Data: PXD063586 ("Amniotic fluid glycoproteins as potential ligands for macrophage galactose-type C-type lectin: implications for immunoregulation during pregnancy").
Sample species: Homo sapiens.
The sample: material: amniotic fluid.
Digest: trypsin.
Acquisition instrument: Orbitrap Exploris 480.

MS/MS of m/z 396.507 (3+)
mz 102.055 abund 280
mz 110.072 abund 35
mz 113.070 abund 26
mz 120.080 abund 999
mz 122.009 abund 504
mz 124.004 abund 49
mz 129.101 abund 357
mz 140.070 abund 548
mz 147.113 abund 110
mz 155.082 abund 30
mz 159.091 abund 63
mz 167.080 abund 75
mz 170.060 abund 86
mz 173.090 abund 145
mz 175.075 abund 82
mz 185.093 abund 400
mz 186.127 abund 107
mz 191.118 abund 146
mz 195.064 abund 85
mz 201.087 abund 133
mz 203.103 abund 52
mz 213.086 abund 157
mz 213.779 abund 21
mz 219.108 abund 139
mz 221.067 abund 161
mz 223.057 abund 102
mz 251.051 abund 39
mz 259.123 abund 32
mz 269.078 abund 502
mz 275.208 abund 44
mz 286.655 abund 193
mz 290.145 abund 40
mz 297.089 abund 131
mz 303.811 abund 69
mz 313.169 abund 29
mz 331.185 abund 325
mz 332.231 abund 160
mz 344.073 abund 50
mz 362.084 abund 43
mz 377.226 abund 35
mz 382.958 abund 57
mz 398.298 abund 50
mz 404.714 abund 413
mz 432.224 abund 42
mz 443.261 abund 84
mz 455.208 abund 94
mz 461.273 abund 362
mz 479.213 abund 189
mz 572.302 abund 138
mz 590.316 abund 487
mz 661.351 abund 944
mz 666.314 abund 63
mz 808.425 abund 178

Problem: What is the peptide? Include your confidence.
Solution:
1. ETC[+45.9877]FAEEGKK | 0.99

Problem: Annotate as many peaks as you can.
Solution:
147.113,y1
275.208,y2
332.231,y3
461.273,y4
590.316,y5
661.351,y6
331.185,y6^2
808.425,y7
404.714,y7^2
479.213,y8^2
129.101,y1-H2O
443.261,y4-H2O
572.302,y5-H2O
286.655,y5-H2O^2
213.086,b2-H2O
362.084,b3-H2O
102.055,a1
203.103,a2
201.087,internal-AE
223.057,internal-TC[+45.9877]-CO
251.051,internal-TC[+45.9877]
120.080,imm F

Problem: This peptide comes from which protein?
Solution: Albumin (ALB, P02768), residues 589 to 598.

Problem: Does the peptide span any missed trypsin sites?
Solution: The enzyme failed to cut after K9, giving a count of 1.